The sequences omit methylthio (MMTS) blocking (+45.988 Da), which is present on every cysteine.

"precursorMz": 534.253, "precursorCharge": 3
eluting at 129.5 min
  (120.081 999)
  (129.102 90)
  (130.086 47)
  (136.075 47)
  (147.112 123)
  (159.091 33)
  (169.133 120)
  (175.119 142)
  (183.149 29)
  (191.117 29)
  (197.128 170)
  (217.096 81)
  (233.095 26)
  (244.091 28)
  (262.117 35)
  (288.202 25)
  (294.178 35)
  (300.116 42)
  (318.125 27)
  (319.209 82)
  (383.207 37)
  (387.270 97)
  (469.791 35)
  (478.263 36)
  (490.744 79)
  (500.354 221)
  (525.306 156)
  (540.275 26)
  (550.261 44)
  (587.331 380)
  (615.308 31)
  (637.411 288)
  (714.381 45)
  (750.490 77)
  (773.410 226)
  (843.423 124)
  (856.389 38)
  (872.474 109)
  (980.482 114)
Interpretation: FNEMVHEVFSSFK
ID confidence: secure, 99%
Modifications: none
Share of listed intensity explained: 40%
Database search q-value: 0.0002
Protein: Clustered mitochondria protein 1 (CLU1, Q03690)
Position in protein: 186-198
Peaks accounted for:
147.11,y1+
294.18,y2+
615.31,y5+
714.38,y6+
843.42,y7+
980.48,y8+
490.74,y8++
540.28,y9++
262.12,b2+
129.10,y1-H2O+
130.09,y1-NH3+
120.08,imm F

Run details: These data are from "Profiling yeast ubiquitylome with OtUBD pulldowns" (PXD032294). Organism(s): Saccharomyces cerevisiae. Recorded for this sample: material: whole cell lysate, affinity pulldown eluate; medium: YPD; time: mid-exponential phase. The protease used was trypsin. Run on Q Exactive.